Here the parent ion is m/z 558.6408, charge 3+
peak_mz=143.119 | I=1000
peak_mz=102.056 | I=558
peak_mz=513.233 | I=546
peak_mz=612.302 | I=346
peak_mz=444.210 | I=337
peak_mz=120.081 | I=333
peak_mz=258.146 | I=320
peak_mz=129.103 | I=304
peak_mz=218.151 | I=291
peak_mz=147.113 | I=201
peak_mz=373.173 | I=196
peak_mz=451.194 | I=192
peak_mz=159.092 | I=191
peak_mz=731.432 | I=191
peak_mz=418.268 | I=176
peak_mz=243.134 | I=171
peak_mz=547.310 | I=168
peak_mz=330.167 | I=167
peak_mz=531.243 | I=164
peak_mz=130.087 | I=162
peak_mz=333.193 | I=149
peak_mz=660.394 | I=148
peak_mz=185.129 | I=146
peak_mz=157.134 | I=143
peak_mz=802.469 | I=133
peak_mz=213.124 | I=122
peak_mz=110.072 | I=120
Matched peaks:
102.056 imm E
129.103 y1-18
130.087 y1-17
143.119 a1
147.113 y1
157.134 internal AL-28
185.129 internal AL
218.151 y2
243.134 internal LE
258.146 b2
330.167 internal LES
373.173 b3
418.268 y4
444.210 b4
513.233 b5-18
531.243 b5
547.310 y5
612.302 b6-18
660.394 y6
731.432 y7
802.469 y8
Candidate peptides:
* [Carbamidomethyl]-LSDASVLEAALESLAK	likely

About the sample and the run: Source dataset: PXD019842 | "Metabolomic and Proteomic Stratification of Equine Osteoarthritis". The sample material stems from Equus caballus. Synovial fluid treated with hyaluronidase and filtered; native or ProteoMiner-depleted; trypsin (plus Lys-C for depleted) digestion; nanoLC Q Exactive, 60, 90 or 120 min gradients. Conditions of this sample: material: synovial fluid; extract: native (no depletion). Enzyme: trypsin. Spectra from Q Exactive.